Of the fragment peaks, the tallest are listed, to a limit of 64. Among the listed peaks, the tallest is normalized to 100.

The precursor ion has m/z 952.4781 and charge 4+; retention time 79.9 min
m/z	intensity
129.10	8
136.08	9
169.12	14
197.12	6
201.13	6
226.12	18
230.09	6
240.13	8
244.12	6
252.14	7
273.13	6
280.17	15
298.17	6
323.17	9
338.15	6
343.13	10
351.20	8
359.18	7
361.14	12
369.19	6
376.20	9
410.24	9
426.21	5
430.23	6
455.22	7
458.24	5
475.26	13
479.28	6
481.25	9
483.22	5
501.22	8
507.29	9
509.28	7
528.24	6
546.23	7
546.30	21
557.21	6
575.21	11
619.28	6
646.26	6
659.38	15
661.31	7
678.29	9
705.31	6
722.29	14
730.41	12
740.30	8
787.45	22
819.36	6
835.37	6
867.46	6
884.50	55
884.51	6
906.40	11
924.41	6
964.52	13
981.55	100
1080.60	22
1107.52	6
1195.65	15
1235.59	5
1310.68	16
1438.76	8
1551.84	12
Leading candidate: TGSDTMFIAPVTVGDGAYSGAGTVIKDDVPPGALAVSGGR - strong
Molecular formula: C165H264N44O57S
Theoretical neutral mass: 3805.8833 Da
Precursor error: +0.0 ppm
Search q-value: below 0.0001
Organism: Corynebacterium glutamicum
Stretches of unproven order: T1-D4, T5-F7, I8-A9, P10-V24, S37-R40
Assigned peaks: 376.20 = y4+ | 475.26 = y5+ | 546.30 = y6+ | 659.38 = y7+ | 730.41 = y8+ | 787.45 = y9+ | 884.50 = y10+ | 981.55 = y11+ | 1080.60 = y12+ | 1195.65 = y13+ | 1310.68 = y14+ | 1438.76 = y15+ | 1551.84 = y16+ | 361.14 = b4+ | 740.30 = b7+ | 924.41 = b9+ | 458.24 = y5-NH3+ | 867.46 = y10-NH3+ | 964.52 = y11-NH3+ | 343.13 = b4-H2O+ | 575.21 = b6-H2O+ | 722.29 = b7-H2O+ | 835.37 = b8-H2O+ | 906.40 = b9-H2O+ | 201.13 = int(VT) | 226.12 = int(PGA) | 323.17 = int(PPGA) | 507.29 = int(PPGALA) | 136.08 = immonium Y

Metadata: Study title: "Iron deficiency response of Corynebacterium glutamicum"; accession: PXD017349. The sample was obtained from Corynebacterium glutamicum ATCC 13032. Experimental condition: strain: ATCC 13032; genotype: wild type; material: cells; medium: glucose minimal medium; time: late exponential phase; treatment: regular iron; dose: 36 µM iron. The proteins underwent trypsin digestion. Acquisition was done on TripleTOF 6600.